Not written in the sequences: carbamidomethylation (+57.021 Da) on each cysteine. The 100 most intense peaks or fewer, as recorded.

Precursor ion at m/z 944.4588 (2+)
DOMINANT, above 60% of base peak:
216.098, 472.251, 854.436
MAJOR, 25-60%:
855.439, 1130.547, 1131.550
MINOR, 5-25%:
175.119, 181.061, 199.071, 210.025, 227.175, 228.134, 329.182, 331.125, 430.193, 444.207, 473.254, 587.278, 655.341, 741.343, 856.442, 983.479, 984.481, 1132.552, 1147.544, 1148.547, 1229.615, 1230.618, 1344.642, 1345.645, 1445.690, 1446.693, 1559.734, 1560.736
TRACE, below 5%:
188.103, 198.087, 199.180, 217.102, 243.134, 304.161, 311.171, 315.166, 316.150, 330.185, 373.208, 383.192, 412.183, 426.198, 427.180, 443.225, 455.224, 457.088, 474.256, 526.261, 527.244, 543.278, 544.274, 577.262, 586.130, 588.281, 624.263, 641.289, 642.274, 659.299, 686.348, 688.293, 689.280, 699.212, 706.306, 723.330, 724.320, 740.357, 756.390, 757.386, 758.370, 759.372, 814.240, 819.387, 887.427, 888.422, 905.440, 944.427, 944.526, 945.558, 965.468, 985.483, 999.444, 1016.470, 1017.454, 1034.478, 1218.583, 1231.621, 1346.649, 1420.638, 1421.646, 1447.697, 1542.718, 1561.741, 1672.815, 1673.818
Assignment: SQINTDVFEPAVDPAER
P(correct): 0.99
Alternative assignments: none
Chemical formula: C81H126N22O30 | Intensity explained: 85% | Protein: glycerol kinase (PLOB_00013614, A0ABN8NG47) | Protein positions: 523-539 | Taxon: Porites lobata | Order not shown by the fragments: S1-Q2, P14-A15
Peak assignments: 175.119 -> y1 | 188.103 -> a2 | 198.087 -> b2-H2O | 199.071 -> b2-NH3 | 216.098 -> b2 | 217.102 -> b2 M+1 | 228.134 -> internal-IN | 304.161 -> y2 | 311.171 -> b3-H2O | 316.150 -> internal-TDV | 329.182 -> b3 | 330.185 -> b3 M+1 | 331.125 -> internal-NTD | 383.192 -> internal-PAVD | 426.198 -> b4-NH3 | 430.193 -> internal-NTDV | 443.225 -> b4 | 444.207 -> internal-INTD | 455.224 -> y4-NH3 | 472.251 -> y4 | 473.254 -> y4 M+1 | 474.256 -> y4 M+2 | 526.261 -> b5-H2O | 527.244 -> b5-NH3 | 544.274 -> b5 | 587.278 -> y5 | 588.281 -> y5 M+1 | 641.289 -> b6-H2O | 642.274 -> b6-NH3 | 659.299 -> b6 | 686.348 -> y6 | 740.357 -> b7-H2O | 741.343 -> b7-NH3 | 757.386 -> y7 | 758.370 -> b7 | 759.372 -> b7 M+1 | 854.436 -> y8 | 855.439 -> y8 M+1 | 856.442 -> y8 M+2 | 887.427 -> b8-H2O | 905.440 -> b8 | 965.468 -> y9-H2O | 983.479 -> y9 | 984.481 -> y9 M+1 | 985.483 -> y9 M+2 | 1016.470 -> b9-H2O | 1017.454 -> b9-NH3 | 1034.478 -> b9 | 1130.547 -> y10 | 1131.550 -> y10 M+1 | 1132.552 -> y10 M+2 | 1229.615 -> y11 | 1230.618 -> y11 M+1 | 1231.621 -> y11 M+2 | 1344.642 -> y12 | 1345.645 -> y12 M+1 | 1346.649 -> y12 M+2 | 1445.690 -> y13 | 1446.693 -> y13 M+1 | 1447.697 -> y13 M+2 | 1542.718 -> y14-NH3 | 1559.734 -> y14 | 1560.736 -> y14 M+1 | 1561.741 -> y14 M+2 | 1672.815 -> y15 | 1673.818 -> y15 M+1

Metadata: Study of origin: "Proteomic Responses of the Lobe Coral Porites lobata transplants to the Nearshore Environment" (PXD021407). Biological source: Porites lobata. The sample: material: coral fragment; extract: host S9 post-mitochondrial protein fraction, tryptic digest. The proteins had been digested by trypsin. Data were collected with HCD fragmentation on Q Exactive.